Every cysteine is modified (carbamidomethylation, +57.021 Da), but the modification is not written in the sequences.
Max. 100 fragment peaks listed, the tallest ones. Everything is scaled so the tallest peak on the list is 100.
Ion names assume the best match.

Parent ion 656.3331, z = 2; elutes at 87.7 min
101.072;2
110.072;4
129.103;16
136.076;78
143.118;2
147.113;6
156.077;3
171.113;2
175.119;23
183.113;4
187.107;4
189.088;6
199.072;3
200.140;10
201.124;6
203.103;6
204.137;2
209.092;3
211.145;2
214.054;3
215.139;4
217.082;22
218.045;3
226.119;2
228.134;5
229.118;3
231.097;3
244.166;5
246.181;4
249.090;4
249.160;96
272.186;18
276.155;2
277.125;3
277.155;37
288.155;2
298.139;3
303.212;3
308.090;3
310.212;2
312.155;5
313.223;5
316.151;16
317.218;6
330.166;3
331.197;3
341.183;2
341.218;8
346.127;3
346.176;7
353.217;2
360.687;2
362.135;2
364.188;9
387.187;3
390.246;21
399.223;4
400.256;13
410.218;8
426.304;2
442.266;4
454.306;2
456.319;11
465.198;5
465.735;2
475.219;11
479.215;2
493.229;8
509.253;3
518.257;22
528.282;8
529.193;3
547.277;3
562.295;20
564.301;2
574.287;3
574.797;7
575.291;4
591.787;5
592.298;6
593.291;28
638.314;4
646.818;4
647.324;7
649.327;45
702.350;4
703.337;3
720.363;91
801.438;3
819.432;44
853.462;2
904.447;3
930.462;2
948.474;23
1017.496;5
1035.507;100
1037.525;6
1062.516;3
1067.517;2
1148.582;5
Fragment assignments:
* 175.12 = y1 +R
* 303.21 = y2 +K
* 390.25 = y3 +S
* 562.30 = y5 +GD
* 649.33 = y6 +S
* 720.36 = y7 +A
* 360.69 = y7²⁺
* 819.43 = y8 +V
* 410.22 = y8²⁺
* 948.47 = y9 +E
* 1035.51 = y10 +S
* 518.26 = y10²⁺
* 1148.58 = y11 +L
* 574.80 = y11²⁺
* 277.16 = b2 +YL
* 364.19 = b3 +S
* 493.23 = b4 +E
* 592.30 = b5 +V
* 702.35 = y7-H2O
* 703.34 = y7-NH3
* 930.46 = y9-H2O
* 465.74 = y9-H2O²⁺
* 1017.50 = y10-H2O
* 509.25 = y10-H2O²⁺
* 346.18 = b3-H2O
* 475.22 = b4-H2O
* 574.29 = b5-H2O
* 249.16 = a2
* 564.30 = a5
* 647.32 = precursor-H2O²⁺
* 143.12 = internal VA-CO
* 171.11 = internal VA
* 183.11 = internal LS-H2O
* 189.09 = internal SE-CO
* 199.07 = internal SE-H2O
* 201.12 = internal LS
* 217.08 = internal SE
* 229.12 = internal EV
* 298.14 = internal SEV-H2O
* 312.16 = internal LSE-H2O
* 316.15 = internal SEV
* 330.17 = internal LSE
* 387.19 = internal SEVA
* 136.08 = immonium Y
Likeliest peptide: YLSEVASGDSKR
Chance of being right: 99%
Modified residues: none
Chemical formula: C55H90N16O21
Precursor error: +3.8 ppm
Bond coverage: 10 of 11
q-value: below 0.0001
Source protein: 14-3-3 protein beta/alpha-A (ywhaba, Q5PRD0)
Protein positions: 128-139
Neutral mass: 1310.652 Da

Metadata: Species sampled: Danio rerio. Sample details: material: whole brain homogenate. The sample was digested using trypsin. Spectra were acquired on Q Exactive.